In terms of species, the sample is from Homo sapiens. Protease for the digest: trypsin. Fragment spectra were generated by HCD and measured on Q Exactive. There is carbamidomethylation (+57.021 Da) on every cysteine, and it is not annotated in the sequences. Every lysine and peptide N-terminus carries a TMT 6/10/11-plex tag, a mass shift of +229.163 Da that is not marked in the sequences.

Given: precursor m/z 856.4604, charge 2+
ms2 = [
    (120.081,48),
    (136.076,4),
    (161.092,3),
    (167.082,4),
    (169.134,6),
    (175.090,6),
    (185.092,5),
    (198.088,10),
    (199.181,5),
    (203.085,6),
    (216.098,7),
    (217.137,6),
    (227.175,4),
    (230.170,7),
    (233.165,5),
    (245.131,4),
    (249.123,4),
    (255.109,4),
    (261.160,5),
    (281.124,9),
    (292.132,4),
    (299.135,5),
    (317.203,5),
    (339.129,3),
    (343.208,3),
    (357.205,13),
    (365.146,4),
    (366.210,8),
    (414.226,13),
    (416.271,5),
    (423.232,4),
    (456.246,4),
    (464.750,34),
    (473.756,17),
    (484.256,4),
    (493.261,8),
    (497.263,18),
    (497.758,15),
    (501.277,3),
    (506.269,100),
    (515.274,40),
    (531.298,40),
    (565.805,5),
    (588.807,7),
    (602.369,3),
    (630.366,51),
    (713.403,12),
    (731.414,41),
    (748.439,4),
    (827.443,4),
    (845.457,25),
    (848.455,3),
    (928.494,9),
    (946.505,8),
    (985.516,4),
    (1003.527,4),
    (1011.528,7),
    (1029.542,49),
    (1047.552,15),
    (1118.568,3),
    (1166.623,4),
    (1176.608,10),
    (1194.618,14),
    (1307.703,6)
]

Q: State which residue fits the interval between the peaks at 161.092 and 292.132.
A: Observed 131.040, residue mass 131.040, matched to methionine (M).

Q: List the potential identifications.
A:
* SVDVTNTTFLLMAA (confidence 99%)

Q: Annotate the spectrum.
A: 120.081 [Imm-F], 161.092 [y2], 175.090 [int MA-CO], 198.088 [int TN-H2O], 199.181 [int LL-CO], 203.085 [int MA], 216.098 [int TN], 217.137 [int LM-CO], 227.175 [int LL], 230.170 [intact tag], 233.165 [int FL-CO], 245.131 [int LM], 249.123 [int TF], 261.160 [int FL], 292.132 [y3], 317.203 [b1], 416.271 [b2], 531.298 [b3], 602.369 [a4], 630.366 [b4], 713.403 [b5-H2O], 731.414 [b5], 827.443 [b6-H2O], 845.457 [b6], 928.494 [b7-H2O], 946.505 [b7], 1029.542 [b8-H2O], 1047.552 [b8], 1166.623 [a9], 1176.608 [b9-H2O], 1194.618 [b9], 1307.703 [b10]

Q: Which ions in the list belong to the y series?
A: y2 and y3.